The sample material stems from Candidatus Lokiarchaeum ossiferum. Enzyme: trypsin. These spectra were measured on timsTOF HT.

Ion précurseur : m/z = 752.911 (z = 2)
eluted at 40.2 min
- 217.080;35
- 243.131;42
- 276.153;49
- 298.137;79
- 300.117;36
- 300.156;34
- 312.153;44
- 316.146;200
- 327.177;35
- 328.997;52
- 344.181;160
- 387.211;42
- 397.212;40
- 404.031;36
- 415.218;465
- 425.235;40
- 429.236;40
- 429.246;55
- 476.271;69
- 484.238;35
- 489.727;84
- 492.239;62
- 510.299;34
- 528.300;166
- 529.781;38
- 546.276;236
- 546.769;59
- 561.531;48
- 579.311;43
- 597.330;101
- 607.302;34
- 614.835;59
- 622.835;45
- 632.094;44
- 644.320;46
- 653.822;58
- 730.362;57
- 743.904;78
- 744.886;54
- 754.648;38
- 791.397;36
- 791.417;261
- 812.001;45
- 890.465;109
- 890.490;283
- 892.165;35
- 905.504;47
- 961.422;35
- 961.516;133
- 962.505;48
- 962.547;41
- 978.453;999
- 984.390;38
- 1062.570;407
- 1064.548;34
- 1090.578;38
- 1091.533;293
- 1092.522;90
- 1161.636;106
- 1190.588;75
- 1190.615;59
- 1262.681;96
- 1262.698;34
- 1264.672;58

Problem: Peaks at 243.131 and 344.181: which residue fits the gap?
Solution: Subtraction gives 101.050, which matches the residue mass of threonine (T) (101.048).

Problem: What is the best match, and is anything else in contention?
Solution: IETVTAVSEVSIEK
Confidence in the match: 99%
Lower-ranked matches: -

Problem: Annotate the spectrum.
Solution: 415.218 internal VSEV, 1062.570 y10, 890.490 y8, 791.417 y7, 344.181 b3, 961.516 y9, 1161.636 y11, 597.330 b6-H2O, 1262.681 y12, 743.904 p-H2O(2+), 476.271 y4, 276.153 y2, 622.835 y12-H2O(2+), 387.211 y7-H2O(2+), 243.131 b2, 425.235 b4-H2O, 429.236 internal EVSI

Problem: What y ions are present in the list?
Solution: y2, y4, y7, y8, y9, y10, y11 and y12.

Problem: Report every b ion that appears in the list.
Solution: b2 and b3.

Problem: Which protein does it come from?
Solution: Vitamin B12 import ATP-binding protein BtuD (NEF87_001423, A0ABY6HP87), residues 5 to 18.